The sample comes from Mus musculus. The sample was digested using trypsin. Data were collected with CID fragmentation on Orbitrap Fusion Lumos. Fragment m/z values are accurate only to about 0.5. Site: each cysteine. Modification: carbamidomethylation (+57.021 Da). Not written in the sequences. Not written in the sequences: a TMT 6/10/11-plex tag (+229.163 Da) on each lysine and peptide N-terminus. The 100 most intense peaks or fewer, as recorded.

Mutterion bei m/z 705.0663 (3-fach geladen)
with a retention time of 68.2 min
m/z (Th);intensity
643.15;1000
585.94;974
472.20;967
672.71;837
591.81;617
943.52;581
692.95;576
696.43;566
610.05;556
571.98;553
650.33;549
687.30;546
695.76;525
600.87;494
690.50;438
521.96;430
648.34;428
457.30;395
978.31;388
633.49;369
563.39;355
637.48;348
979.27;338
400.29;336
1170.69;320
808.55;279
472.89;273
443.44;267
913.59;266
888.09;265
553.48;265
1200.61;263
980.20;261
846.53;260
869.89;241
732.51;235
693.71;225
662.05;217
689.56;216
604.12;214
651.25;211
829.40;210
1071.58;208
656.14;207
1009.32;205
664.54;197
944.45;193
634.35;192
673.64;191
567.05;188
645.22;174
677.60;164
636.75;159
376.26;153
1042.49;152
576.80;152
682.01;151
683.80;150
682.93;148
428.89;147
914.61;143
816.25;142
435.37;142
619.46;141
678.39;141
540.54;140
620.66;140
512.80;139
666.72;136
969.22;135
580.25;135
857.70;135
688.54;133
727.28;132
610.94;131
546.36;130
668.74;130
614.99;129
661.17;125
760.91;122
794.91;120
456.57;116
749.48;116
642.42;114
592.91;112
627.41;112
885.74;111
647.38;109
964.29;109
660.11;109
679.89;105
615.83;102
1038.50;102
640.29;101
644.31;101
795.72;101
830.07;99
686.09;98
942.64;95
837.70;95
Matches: {"KQPTPCPPVGCGK": "99%"}
Calculated monoisotopic mass: 2112.1792 Da
Matched intensity: 25%
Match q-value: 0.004
From protein: Loricrin (Loricrin, P18165)
Protein positions: 6-18
Observed mass: 2112.177 Da
Order taken from the database: K1-T4, P5-C6, C11-G12
Fragment assignments: 376.26 is y1, 457.30 is b4²⁺, 472.20 is y7²⁺, 585.94 is b6²⁺, 600.87 is y9²⁺, 650.33 is y4, 687.30 is a2, 749.48 is y5, 760.91 is b10²⁺, 846.53 is y6, 913.59 is b4, 914.61 is b4 13C, 943.52 is y7, 944.45 is y7 13C, 1170.69 is b6, 1200.61 is y9